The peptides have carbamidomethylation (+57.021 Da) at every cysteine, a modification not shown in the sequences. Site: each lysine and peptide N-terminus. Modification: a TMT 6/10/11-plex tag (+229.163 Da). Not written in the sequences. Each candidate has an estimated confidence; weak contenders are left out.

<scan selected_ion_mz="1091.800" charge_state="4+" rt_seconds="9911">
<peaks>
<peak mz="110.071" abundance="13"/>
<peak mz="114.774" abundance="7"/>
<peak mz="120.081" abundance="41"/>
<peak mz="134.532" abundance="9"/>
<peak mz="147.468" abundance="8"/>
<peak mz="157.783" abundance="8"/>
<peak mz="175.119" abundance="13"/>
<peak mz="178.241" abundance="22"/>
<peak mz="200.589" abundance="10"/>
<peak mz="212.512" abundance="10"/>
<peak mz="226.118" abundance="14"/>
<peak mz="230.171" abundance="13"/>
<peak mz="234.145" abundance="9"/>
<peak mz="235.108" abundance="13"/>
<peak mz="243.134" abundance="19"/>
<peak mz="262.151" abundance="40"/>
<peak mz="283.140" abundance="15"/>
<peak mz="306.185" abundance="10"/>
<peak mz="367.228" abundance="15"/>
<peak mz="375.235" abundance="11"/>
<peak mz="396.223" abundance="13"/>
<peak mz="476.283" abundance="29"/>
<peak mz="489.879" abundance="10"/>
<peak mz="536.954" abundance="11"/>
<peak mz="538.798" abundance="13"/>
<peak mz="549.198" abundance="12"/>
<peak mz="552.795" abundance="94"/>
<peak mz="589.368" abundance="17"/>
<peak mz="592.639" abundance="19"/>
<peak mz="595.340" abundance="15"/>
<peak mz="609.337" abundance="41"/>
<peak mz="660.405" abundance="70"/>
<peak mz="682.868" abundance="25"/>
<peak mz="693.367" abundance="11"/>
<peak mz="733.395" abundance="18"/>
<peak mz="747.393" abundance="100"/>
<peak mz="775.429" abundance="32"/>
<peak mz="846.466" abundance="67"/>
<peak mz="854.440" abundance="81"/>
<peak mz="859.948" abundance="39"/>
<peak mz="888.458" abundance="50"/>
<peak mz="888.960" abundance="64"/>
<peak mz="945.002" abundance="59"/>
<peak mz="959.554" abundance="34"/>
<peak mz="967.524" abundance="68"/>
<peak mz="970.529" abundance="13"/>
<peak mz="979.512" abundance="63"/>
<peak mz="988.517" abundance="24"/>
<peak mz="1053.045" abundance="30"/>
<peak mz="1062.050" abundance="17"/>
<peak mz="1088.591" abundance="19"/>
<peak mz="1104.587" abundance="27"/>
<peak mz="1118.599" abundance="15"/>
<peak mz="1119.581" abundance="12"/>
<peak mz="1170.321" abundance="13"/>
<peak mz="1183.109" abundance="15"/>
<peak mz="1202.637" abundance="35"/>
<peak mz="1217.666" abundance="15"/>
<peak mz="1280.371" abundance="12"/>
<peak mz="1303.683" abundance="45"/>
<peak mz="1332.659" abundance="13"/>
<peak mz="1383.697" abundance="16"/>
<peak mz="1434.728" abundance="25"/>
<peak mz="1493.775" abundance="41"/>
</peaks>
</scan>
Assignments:
175.12  y_1 +R
262.15  y_2 +S
375.24  y_3 +I
476.28  y_4 +T
589.37  y_5 +L
660.41  y_6 +A
775.43  y_7 +D
846.47  y_8 +A
959.55  y_9 +L
1088.59  y_10 +E
1202.64  y_11 +N
1303.68  y_12 +T
1434.73  y_13 +M
367.23  b_1 +H
854.44  b_5
967.52  b_6 +I
1104.59  b_7 +H
552.80  b_7++
1217.67  b_8 +I
609.34  b_8++
682.87  b_9++ +F
1493.78  b_10 +E
747.39  b_10++
859.95  b_12++ +PQ
888.46  b_13++ +G
592.64  b_13+++
945.00  b_14++ +I
988.52  b_15++ +S
1062.05  b_16++ +F
1118.60  b_17++ +L
1183.11  b_18++ +E
979.51  b_15-H2O++
1053.05  b_16-H2O++
1332.66  b_21-H2O++
1383.70  b_22-NH3++
226.12  internal-PQ
235.11  internal-SF
243.13  internal-LE
283.14  internal-PQG
396.22  internal-PQGI
110.07  Imm-H
120.08  Imm-F
230.17  cleaved tag
888.96  b_13++ 13C
Assignment: HLQMDIHIFEPQGISFLETESTFMTNELADALTISR (99%)
Modified residues: only the fixed ones; Chemical formula: C191[13C]4H304N47[15N]O61S2; Calculated mass: 4363.1707 Da; Backbone bonds with an ion: 27 of 35; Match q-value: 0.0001; From protein: Inter-alpha-trypsin inhibitor heavy chain 4 (ITIH4, A0ABI7XZM6); Protein's organism: Felis catus; Neutral mass: 4363.171 Da

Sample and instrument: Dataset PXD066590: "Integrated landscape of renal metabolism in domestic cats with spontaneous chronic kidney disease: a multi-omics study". The sample was prepared from Felis catus. Experimental condition: material: kidney medulla. The peptides result from digestion with trypsin. The experiment used Orbitrap Fusion Lumos as its mass spectrometer.